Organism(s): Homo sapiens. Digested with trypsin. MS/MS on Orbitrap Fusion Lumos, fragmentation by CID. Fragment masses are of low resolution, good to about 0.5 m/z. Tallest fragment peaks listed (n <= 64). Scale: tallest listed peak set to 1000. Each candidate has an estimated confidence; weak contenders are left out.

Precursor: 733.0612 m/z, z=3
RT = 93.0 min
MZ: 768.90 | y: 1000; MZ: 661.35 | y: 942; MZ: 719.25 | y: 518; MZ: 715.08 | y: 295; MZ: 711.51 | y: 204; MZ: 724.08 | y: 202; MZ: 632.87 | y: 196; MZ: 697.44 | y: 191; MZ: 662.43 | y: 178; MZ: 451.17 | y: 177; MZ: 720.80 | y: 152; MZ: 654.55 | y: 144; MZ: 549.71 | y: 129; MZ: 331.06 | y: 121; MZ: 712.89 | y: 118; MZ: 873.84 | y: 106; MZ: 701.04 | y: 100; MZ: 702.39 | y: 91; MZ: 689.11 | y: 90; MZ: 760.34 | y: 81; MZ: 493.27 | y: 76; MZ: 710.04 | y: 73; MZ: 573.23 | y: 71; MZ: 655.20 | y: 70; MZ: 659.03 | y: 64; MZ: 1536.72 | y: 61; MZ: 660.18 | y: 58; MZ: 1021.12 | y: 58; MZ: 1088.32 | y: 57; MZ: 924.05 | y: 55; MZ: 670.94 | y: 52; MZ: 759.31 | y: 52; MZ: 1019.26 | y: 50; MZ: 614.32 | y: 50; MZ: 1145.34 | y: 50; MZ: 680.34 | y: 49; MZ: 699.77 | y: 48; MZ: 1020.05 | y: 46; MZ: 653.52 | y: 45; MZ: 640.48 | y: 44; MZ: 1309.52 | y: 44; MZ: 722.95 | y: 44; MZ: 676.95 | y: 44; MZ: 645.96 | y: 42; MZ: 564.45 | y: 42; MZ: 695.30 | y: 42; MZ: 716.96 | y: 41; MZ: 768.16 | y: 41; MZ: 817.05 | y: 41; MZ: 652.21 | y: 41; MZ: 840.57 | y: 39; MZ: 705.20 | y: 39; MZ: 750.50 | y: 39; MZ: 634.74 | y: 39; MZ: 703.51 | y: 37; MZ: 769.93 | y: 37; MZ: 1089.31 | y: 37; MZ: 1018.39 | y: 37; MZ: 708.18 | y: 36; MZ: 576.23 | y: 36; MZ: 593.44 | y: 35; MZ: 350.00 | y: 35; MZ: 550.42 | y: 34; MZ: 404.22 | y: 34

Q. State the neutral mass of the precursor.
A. 2196.162 Da; that is (m/z − 1.00728) times 3.

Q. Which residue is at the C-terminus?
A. K, that is, lysine.

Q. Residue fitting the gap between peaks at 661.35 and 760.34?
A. The separation is 98.99, consistent with valine (V) at residue mass 99.07.

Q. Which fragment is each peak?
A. 451.17 (y1), 661.35 (y3), 331.06 (y3²⁺), 760.34 (y4), 711.51 (b3), 1088.32 (b6), 1145.34 (b7), 573.23 (b7²⁺), 654.55 (b8²⁺), 719.25 (b9²⁺), 1536.72 (b10), 768.90 (b10²⁺), 873.84 (b12²⁺), 662.43 (y3+i), 1089.31 (b6+i)

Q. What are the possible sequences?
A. [+304.2071]-YNEETFGYEVPIK[+304.2071] (prob. 99%)

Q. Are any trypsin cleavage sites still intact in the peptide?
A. Zero missed sites.

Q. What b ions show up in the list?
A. b3, b6, b7, b8, b9, b10 and b12.

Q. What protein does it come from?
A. Malectin (MLEC, Q14165), residues 104 to 116.

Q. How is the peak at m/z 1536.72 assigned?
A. m/z 1536.72, ion b10, the first 10 residues (YNEETFGYEV), charge 1+.